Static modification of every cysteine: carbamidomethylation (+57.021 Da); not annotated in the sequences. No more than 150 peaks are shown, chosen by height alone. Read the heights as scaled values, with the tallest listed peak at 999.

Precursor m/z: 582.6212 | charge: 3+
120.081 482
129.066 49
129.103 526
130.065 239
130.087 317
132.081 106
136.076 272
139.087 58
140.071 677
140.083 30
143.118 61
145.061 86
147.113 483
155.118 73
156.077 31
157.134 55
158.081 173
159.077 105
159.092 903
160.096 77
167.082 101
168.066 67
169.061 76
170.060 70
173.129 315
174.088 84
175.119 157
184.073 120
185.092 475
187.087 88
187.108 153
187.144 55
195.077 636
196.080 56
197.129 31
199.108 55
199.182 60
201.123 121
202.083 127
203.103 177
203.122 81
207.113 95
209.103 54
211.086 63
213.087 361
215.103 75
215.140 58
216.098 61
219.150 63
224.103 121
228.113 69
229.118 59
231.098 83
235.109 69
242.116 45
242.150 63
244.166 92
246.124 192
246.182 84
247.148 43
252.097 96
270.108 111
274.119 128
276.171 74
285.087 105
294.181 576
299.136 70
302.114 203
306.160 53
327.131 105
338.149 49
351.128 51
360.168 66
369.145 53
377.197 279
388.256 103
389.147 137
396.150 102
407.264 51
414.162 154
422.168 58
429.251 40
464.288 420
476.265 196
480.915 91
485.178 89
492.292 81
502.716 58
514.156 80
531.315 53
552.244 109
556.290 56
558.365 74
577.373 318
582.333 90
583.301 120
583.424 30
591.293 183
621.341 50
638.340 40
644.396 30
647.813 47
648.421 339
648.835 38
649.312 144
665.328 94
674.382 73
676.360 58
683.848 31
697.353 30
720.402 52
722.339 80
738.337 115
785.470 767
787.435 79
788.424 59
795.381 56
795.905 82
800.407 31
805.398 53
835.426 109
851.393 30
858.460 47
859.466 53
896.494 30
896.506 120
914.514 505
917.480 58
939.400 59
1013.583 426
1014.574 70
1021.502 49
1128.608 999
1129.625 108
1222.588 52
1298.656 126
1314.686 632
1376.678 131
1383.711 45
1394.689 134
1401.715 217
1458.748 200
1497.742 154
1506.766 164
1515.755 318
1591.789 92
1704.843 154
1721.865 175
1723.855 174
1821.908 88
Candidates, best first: {"ETGGSWDVEHAIGLFK": "99%"}
Modifications: none | Monoisotopic mass: 1744.8420 Da | Error: -0.2 ppm | Source protein: aspartyl aminopeptidase (SMACR_08078, A0A8S8ZSI8) | Organism: Sordaria macrospora
Peak assignments:
y1	147.11
y2	294.18
y3	407.26
y4	464.29
y5	577.37
y7	785.47
y8	914.51
y9	1013.58
y10	1128.61
y11	1314.69
y12	1401.72
y13	1458.75
y14	1515.76
b2	231.10
y1-H2O	129.10
y1-NH3	130.09
y2-H2O	276.17
y8-H2O	896.51
y10-NH3++	556.29
y11-H2O++	648.84
y12-H2O	1383.71
y14-H2O	1497.74
b2-H2O	213.09
b3-H2O	270.11
b4-H2O	327.13
b5-H2O	414.16
a2	203.10
internal GS	145.06
internal TG	159.08
internal GGS-H2O	184.07
internal DV-CO	187.11
internal VE-CO	201.12
internal GGS	202.08
internal HA	209.10
internal DV	215.10
internal TGG	216.10
internal VE	229.12
internal AIG	242.15
internal SW-CO	246.12
internal SW	274.12
internal WD	302.11
internal EHA	338.15
internal SWD	389.15
imm F	120.08
imm W	159.09
imm W isotope	160.10

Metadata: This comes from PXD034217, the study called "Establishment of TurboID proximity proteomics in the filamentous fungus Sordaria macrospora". The origin of the sample is Sordaria macrospora. Conditions of this sample: material: mycelium; medium: Sordaria Westergaard's medium with 50 nM biotin and 40 mg/L arginine; time: 4 days growth; treatment: biotin boost 10 µM, 30 min; extract: biotin affinity purification (Strep-Tactin). Digestion: trypsin. Measurements were performed with Q Exactive HF as the instrument. The software merged each recognised isotope cluster into one peak at charge 1.